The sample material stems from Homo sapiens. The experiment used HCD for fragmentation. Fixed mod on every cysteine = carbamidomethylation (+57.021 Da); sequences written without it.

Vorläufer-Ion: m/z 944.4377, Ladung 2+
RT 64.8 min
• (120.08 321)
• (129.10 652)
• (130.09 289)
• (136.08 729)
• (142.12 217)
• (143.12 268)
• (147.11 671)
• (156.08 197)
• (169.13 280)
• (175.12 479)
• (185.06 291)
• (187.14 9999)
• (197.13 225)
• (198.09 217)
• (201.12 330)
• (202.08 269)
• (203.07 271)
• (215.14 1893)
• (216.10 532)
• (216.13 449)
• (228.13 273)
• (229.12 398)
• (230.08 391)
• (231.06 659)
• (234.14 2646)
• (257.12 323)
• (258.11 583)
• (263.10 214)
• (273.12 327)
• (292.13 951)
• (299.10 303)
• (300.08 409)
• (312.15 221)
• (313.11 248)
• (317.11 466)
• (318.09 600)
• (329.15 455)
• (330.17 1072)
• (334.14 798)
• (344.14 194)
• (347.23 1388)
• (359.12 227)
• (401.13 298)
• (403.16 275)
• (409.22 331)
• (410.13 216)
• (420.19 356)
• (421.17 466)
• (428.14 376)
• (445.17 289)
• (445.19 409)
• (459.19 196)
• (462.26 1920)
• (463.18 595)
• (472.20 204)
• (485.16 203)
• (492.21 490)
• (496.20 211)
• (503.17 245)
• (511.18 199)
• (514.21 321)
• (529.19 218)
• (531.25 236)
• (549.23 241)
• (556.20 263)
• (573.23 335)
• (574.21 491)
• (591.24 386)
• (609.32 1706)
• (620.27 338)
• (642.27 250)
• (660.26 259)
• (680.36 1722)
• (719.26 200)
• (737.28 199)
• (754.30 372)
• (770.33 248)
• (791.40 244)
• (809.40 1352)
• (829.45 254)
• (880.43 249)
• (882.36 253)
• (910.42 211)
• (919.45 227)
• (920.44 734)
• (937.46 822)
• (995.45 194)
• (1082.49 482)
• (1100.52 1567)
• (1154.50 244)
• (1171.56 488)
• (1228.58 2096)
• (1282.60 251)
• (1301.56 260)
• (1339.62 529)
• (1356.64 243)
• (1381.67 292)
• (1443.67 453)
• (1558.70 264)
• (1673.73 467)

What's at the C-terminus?
Lysine, K.

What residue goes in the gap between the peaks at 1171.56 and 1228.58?
The residue matching the gap of 57.02 is glycine (G), residue mass 57.02.

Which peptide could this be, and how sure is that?
TIDN(deam)SQGAYQEAFDISK
Posterior probability: 0.99
Alternatives: nothing close

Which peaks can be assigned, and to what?
187.14 -> a2 | 234.14 -> y2 | 1228.58 -> y11 | 462.26 -> y4 | 215.14 -> b2 | 680.36 -> y6 | 609.32 -> y5 | 1100.52 -> y9 | 347.23 -> y3 | 809.40 -> y7 | 330.17 -> b3 | 292.13 -> YQ internal | 937.46 -> y8 | 334.14 -> AFD internal | 920.44 -> y8-NH3 | 136.08 -> immonium Y | 147.11 -> y1 | 231.06 -> DN(deam) internal | 129.10 -> y1-H2O | 318.09 -> DN(deam)S internal | 463.18 -> EAFD internal | 258.11 -> QE internal | 216.10 -> SQ internal | 1339.62 -> y12-NH3 | 492.21 -> AYQE internal | 1171.56 -> y10 | 1673.73 -> y15 | 421.17 -> YQE internal | 329.15 -> QEA internal | 1443.67 -> y13 | 216.13 -> y2-H2O | 445.19 -> b4 | 300.08 -> DN(deam)S-H2O internal | 229.12 -> ID internal | 420.19 -> QGAY internal | 201.12 -> IS internal | 273.12 -> SQG internal | 257.12 -> QGA internal | 120.08 -> immonium F | 514.21 -> b5-H2O | 185.06 -> N(deam)S-H2O internal | 130.09 -> y1-NH3 | 403.16 -> YQE-H2O internal | 203.07 -> N(deam)S internal | 1558.70 -> y14 | 642.27 -> b6-H2O | 770.33 -> b8-H2O | 791.40 -> y7-H2O | 1356.64 -> y12 | 919.45 -> y8-H2O | 197.13 -> b2-H2O | 312.15 -> b3-H2O | 198.09 -> SQ-H2O internal | 263.10 -> FD internal

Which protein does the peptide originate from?
14-3-3 protein theta (YWHAQ, P27348), residues 141 to 157.

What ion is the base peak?
The peak at m/z 187.14 belongs to a2, i.e. the first 2 residues (TI), charge 1+, minus CO.

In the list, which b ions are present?
b2, b3 and b4.